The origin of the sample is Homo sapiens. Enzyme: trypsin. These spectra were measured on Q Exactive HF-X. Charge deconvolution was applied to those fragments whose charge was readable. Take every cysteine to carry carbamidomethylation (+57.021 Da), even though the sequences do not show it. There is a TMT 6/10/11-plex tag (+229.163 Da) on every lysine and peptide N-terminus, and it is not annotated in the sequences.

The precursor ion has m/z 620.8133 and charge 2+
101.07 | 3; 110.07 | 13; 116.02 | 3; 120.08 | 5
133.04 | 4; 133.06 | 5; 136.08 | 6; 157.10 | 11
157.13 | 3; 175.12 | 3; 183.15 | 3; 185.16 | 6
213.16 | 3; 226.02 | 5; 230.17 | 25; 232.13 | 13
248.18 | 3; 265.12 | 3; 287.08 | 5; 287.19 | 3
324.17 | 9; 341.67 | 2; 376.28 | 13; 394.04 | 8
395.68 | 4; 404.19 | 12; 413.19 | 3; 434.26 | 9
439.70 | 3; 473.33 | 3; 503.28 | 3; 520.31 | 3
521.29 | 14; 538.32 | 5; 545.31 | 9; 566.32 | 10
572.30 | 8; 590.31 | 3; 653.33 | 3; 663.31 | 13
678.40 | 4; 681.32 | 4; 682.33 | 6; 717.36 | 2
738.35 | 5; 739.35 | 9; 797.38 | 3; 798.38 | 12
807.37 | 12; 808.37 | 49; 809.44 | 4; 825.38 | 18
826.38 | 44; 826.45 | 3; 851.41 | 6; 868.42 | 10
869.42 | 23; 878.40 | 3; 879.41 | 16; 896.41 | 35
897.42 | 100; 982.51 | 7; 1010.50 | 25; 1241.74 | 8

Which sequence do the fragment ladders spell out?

Precursor at m/z 620.8133 and 2+, hence neutral mass 1239.612 Da.

y ladder as read from the C-terminus, with water plus a proton (19.018) as the base:
y 133.06: +114.04 = tentatively N, or G + G
y 232.13: +99.07 = V
y 503.28: +271.15 = an unresolved gap
y 807.37: +304.09 = an unresolved gap
Delta mass, final y ion to intact peptide (MH+): 433.25 = maybe F + G, after taking off the terminal +229.16; order not shown

The b-ion series, read from the N-terminus, with a start of 1.007 (one proton):
b1 287.19: +286.18 = G with the terminal +229.16
b2 434.26: +147.07 = F
b3 521.29: +87.03 = S
b4 681.32: +160.03 = C(+57.02)
b5 738.35: +57.03 = G
b6 825.38: +87.03 = S
b7 896.41: +71.03 = A

The complement of y 232.13 lies 113.09 from b 896.41: L/I

Reading, N- to C-terminus: GFSCGSALV{114.04} (unresolved stretches are given as masses). I and L are not distinguished.

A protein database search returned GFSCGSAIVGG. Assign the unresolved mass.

GG accounts for the 114.04 gap (calc. 114.043).
The whole peptide comes to 1239.612 Da, against 1239.612 measured.

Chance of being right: 99%
Labelled peaks:
Imm-F	120.08
Imm-C(cam)	133.04
y2	133.06
cleaved tag	230.17
y3	232.13
b1	287.19
b2	434.26
y6	503.28
b3	521.29
a4	653.33
b4-H2O	663.31
b4	681.32
b5	738.35
a6	797.38
y9	807.37
b6	825.38
a7	868.42
b7-H2O	878.40
b7	896.41